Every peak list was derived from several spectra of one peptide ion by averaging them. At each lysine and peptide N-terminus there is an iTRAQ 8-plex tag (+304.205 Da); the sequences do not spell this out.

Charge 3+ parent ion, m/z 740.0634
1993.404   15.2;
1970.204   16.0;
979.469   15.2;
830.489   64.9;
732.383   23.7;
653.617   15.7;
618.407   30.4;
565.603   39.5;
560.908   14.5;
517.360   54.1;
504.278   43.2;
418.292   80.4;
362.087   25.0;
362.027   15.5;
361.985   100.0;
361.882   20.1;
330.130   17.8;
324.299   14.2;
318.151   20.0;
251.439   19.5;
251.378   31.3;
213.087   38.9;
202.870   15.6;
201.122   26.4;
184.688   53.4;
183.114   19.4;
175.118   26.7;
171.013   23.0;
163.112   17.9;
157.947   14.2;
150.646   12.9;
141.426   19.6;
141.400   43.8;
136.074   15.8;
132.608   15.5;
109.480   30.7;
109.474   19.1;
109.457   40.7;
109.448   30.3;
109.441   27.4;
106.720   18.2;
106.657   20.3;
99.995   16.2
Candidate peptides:
- IVTPDVVEVDDLDETVR [0.90]
Mods: only the fixed ones; Elemental formula: C89[13C]7H160N23[15N]O35; Share of listed intensity explained: 28%; Bond coverage: 7 of 16; Order not fixed by the main ion series: P4-D5, V6-D11, L12-D13, E14-V16
Annotation:
175.118: y(1)
330.130: internal VDD
418.292: b(1)
504.278: y(4)
517.360: b(2)
618.407: b(3)
732.383: y(6)
830.489: b(5)

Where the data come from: Species: Arabidopsis thaliana. For these spectra the fragmentation method was HCD.